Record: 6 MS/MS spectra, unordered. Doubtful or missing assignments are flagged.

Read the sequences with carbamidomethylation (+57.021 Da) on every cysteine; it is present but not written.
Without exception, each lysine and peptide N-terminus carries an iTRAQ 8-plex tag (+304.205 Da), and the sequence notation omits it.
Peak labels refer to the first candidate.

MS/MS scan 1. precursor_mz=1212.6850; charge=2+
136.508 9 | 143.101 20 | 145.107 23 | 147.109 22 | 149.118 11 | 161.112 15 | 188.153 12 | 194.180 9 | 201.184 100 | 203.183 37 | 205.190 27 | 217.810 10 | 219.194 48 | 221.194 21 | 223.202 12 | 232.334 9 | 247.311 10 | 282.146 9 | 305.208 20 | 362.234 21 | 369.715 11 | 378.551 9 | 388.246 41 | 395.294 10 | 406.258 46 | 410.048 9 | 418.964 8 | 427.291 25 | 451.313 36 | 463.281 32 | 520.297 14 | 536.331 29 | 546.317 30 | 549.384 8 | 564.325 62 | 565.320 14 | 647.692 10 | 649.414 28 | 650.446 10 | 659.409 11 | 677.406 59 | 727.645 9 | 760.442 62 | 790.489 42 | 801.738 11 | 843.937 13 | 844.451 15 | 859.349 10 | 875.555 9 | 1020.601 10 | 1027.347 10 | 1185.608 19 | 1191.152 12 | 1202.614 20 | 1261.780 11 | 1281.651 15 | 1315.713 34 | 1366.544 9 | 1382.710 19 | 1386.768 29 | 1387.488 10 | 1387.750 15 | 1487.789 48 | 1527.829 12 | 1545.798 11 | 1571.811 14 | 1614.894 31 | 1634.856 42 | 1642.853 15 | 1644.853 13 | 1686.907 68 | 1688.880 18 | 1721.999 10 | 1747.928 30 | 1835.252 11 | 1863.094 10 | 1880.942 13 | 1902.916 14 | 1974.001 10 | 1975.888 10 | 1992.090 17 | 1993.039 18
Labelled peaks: y1 451.313, y8 1202.614, y9 1315.713, y10 1386.768, y11 1487.789, y12 1634.856, y13 1747.928, b1 406.258, b2 463.281, b3 564.325, b4 677.406, b5 790.489, b13 1686.907, b16 1974.001, y8-NH3 1185.608, b3-H2O 546.317, b4-H2O 659.409, b7-H2O 1020.601, a3 536.331, a4 649.414, tag ion 305.208
Likeliest peptide: TGTLLFTAINVNDSVTK with a sodium ion in place of a proton (+21.982 Da) (unlocalised) - 90%

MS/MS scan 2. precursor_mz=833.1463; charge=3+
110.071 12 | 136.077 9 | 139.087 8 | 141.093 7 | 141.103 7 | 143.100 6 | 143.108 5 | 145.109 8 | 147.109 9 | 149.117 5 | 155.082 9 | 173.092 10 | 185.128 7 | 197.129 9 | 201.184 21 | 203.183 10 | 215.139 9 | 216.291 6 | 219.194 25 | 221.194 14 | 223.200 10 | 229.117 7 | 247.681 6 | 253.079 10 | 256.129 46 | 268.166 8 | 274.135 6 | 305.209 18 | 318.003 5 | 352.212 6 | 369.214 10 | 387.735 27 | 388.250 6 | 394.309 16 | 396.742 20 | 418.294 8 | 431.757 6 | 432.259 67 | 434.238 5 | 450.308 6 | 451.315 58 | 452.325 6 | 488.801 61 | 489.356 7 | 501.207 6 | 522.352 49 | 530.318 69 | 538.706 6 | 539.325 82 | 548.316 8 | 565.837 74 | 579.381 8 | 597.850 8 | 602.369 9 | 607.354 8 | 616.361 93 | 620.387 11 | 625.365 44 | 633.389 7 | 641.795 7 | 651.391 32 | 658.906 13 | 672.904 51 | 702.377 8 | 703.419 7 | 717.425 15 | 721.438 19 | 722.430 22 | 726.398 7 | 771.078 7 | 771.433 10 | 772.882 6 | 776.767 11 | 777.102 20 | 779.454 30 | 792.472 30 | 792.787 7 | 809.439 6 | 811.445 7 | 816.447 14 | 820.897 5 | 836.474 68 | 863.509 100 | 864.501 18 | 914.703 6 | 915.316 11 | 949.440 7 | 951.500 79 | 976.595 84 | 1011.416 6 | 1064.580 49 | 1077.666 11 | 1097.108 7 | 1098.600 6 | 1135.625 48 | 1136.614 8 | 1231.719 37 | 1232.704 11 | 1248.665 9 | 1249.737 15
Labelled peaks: y1 451.315, y2 522.352, y3 651.391, y4 722.430, y5 779.454, y6 836.474, y7 951.500, y8 1064.580, y9 1135.625, b3 620.387, b4 721.438, b5 792.472, b6 863.509, b7 976.595, b10 1249.737, y12-NH3^2 702.377, y14-NH3^2 809.439, b3-H2O 602.369, b4-H2O 703.419, b10-H2O 1231.719, tag ion 305.209
Likeliest peptide: TTLTAAITATLALDGGAQ(deam)AK - 99%
Modifications: deamidation on Q18; Molecular formula: C95[13C]14H189N27[15N]2O36; Calculated mass: 2496.4260 Da; Mass error: -3.6 ppm; Order not shown by the fragments: T1-L3, T8-T10

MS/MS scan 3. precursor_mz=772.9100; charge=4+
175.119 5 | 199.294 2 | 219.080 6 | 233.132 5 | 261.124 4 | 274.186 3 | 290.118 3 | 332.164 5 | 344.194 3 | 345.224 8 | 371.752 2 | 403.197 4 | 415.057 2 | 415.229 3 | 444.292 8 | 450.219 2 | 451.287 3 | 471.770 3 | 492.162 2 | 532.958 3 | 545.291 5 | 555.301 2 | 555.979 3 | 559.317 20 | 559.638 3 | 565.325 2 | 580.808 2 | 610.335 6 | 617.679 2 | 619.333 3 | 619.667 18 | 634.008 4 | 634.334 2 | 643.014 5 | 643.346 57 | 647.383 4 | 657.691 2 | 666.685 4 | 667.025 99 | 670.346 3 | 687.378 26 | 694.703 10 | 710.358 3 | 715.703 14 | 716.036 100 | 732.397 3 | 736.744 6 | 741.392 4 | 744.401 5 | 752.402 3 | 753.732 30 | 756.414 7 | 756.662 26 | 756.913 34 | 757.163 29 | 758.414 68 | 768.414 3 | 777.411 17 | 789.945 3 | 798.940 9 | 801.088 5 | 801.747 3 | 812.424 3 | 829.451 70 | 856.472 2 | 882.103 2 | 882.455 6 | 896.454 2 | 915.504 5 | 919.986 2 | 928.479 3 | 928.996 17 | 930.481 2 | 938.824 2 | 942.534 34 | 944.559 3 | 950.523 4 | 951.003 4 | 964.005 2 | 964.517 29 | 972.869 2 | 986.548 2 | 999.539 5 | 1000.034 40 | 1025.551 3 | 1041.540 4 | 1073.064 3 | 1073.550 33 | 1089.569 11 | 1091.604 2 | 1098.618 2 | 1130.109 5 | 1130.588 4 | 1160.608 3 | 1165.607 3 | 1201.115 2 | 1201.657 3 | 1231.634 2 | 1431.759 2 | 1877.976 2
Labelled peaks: y1 175.119, y2 274.186, y3 345.224, y4 444.292, y5 559.317, y6 687.378, y6^2 344.194, y7 758.414, y8 829.451, y8^2 415.229, y9 942.534, y9^2 471.770, y10 1089.569, y10^2 545.291, y11 1160.608, y11^2 580.808, y12 1231.634, b6^2 647.383, b9^2 798.940, b9^3 532.958, b11^2 928.996, b11^3 619.667, b12^2 964.517, b12^3 643.346, b13^2 1000.034, b13^3 667.025, b14^2 1073.550, b14^3 716.036, b15^2 1130.109, b15^3 753.732, b16^2 1165.607, b16^3 777.411, b17^2 1201.115, b17^3 801.088, b21^3 938.824, y6-NH3 670.346, y7-NH3 741.392, y8-NH3 812.424, b9-H2O^2 789.945, b11-H2O^2 919.986, precursor-CH4SO^4 756.662, precursor-NH3^4 768.414, int(AM(ox)) 219.080, int(PY) 261.124, int(AAM(ox)) 290.118, int(AM(ox)L) 332.164, int(PYAA) 403.197, precursor-CH4SO^4 iso1 756.913, precursor-CH4SO^4 iso2 757.163
Likeliest peptide: VKADRDESSPYAAM(ox)LAAQDVAVR isolated at M+1 - 99%
Modifications: oxidation on M14; Molecular formula: C118[13C]14H219N37[15N]2O43S; Calculated mass: 3086.6280 Da; Order not shown by the fragments: V1-D6, E7-S9, P10-Y11

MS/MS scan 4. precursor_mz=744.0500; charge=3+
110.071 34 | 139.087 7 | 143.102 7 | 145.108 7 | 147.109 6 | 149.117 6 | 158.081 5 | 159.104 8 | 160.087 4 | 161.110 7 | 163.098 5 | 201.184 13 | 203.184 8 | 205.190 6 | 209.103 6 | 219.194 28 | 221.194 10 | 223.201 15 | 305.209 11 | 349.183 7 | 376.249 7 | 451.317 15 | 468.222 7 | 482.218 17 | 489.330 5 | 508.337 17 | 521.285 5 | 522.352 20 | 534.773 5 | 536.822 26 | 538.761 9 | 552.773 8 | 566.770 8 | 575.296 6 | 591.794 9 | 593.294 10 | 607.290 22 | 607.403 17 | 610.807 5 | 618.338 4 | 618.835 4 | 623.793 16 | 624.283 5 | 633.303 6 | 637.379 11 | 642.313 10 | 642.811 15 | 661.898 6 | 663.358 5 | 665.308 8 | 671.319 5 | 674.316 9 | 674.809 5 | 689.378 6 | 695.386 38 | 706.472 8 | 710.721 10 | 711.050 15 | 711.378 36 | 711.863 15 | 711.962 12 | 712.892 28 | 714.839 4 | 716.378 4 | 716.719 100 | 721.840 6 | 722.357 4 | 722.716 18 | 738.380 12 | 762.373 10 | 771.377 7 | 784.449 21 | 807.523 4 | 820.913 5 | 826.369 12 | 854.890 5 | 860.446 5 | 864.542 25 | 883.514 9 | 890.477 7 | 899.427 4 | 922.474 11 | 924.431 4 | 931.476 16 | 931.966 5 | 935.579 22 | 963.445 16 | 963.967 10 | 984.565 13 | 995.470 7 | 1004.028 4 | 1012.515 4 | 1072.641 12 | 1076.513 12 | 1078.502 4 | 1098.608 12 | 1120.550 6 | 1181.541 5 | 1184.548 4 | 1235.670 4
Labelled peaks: y1 451.317, y2 522.352, y3 637.379, y4 784.449, y5 883.514, y6 984.565, y7 1098.608, y8 1235.670, y8^2 618.338, b2 521.285, b4 663.358, b6 924.431, b7 995.470, b8^2 566.770, b9^2 623.793, b10^2 674.316, b13^2 854.890, b3-NH3 575.296, b7-CH4SO 931.476, b10-H2O^2 665.308, b11-H2O^2 714.839, precursor-CH4SO^3 722.716, precursor-NH3^3 738.380, Imm-H 110.071, tag ion 305.209, y8^2 iso1 618.835
Likeliest peptide: SQ(deam)AAM(ox)NAHNTVFDAK - 95%
Modifications: deamidation on Q2 and oxidation on M5; Molecular formula: C81[13C]14H152N26[15N]2O31S; Calculated mass: 2229.1309 Da; Mass error: -1.2 ppm; Order not shown by the fragments: S1-Q2, M5-N6

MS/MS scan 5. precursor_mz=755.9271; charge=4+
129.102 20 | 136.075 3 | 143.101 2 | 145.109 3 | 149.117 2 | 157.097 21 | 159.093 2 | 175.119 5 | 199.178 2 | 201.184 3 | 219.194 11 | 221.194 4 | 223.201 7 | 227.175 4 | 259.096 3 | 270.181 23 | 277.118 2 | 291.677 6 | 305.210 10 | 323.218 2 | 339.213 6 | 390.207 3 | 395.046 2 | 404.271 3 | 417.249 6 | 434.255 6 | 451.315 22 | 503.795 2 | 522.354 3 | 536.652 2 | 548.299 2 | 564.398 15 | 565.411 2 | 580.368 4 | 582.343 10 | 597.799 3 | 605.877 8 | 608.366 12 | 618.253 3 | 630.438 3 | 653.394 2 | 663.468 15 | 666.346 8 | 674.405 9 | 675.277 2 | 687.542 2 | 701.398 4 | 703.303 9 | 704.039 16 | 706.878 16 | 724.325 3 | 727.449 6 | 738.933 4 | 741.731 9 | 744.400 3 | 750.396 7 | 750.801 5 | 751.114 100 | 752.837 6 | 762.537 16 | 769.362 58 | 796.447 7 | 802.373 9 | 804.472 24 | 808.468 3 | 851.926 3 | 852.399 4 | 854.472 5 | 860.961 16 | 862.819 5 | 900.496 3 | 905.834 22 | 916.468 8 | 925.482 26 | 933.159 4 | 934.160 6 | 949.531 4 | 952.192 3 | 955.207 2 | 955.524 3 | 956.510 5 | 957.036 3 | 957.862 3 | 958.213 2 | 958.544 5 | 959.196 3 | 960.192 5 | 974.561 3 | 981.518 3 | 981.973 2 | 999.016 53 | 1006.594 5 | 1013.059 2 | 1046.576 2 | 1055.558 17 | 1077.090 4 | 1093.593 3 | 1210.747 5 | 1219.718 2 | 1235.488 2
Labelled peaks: y1 175.119, y5 582.343, y5^2 291.677, y6 653.394, y16^2 804.472, y16^3 536.652, y19^3 751.114, y21^3 808.468, y22^3 862.819, b1 434.255, b4 769.362, b7^2 706.878, b10^2 854.472, b12^2 956.510, b13^2 1013.059, b15^2 1077.090, b9-NH3^2 796.447, int(VGFI) 417.249, Imm-Y 136.075, tag ion 305.210
Likeliest peptide: EYGDPNKPVVGFIAGLTAPPGRR isolated at M+1 - 98%
Modifications: only the fixed ones; Molecular formula: C123[13C]14H219N37[15N]2O37; Calculated mass: 3018.6864 Da; Order not shown by the fragments: G3-D4, P5-K7, P8-V10, G11-F12, A14-G15, L16-T17, P19-R22

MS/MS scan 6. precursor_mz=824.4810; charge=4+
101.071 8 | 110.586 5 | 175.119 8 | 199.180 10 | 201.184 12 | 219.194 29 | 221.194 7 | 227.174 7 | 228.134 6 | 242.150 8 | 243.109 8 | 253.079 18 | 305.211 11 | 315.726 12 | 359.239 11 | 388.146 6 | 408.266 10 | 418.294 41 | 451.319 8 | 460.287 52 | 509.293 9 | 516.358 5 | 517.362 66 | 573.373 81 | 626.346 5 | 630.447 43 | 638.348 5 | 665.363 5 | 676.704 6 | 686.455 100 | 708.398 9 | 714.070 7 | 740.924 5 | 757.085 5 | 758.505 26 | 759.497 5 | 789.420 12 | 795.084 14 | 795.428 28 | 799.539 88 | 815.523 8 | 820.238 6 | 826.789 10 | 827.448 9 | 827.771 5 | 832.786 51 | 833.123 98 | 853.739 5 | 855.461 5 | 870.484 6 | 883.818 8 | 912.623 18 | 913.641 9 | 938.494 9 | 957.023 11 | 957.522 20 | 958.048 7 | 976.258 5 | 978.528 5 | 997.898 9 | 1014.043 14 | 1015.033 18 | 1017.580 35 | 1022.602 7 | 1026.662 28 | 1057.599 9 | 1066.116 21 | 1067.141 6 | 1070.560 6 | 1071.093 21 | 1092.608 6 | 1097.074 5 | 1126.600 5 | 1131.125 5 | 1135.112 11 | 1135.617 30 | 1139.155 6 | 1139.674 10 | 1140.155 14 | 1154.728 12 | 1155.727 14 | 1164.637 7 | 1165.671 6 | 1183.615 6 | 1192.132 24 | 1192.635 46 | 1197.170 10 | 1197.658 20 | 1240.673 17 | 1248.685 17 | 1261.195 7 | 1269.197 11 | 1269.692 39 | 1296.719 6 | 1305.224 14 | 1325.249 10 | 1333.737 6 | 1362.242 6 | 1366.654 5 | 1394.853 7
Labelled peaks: y1 175.119, y3 359.239, y4 460.287, y5 573.373, y6 686.455, y7 799.539, y8 912.623, y9 1026.662, y10 1154.728, y15^2 1022.602, y16^2 1066.116, y17^2 1139.674, y18^2 1197.170, y19^2 1240.673, y19^3 827.448, y20^2 1269.197, b1 418.294, b2 517.362, b3 630.447, b4 758.505, b5 815.523, b7 1017.580, b8 1164.637, b12^2 957.522, b14^2 1071.093, b15^2 1135.112, b16^2 1192.132, b17^2 1248.685, b18^2 1305.224, y16-NH3^2 1057.599, y17-NH3^2 1131.125, b15-NH3^2 1126.600, b16-NH3^2 1183.615, b18-NH3^2 1296.719, int(LL-CO) 199.180, int(LL) 227.174, int(NL) 228.134, int(LQ) 242.150, int(QN) 243.109, int(QGSD) 388.146, Imm-Q 101.071, tag ion 305.211, y10 iso1 1155.727, b16^2 iso1 1192.635
Likeliest peptide: IVLQGSDFSDN(deam)KNLQNLLILTAIR - 80% / IVLQGSDFSDNKN(deam)LQNLLILTAIR - 10%

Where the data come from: The biological material was derived from Phaeodactylum tricornutum. Digestion: trypsin. Source instrument: LTQ Orbitrap Velos.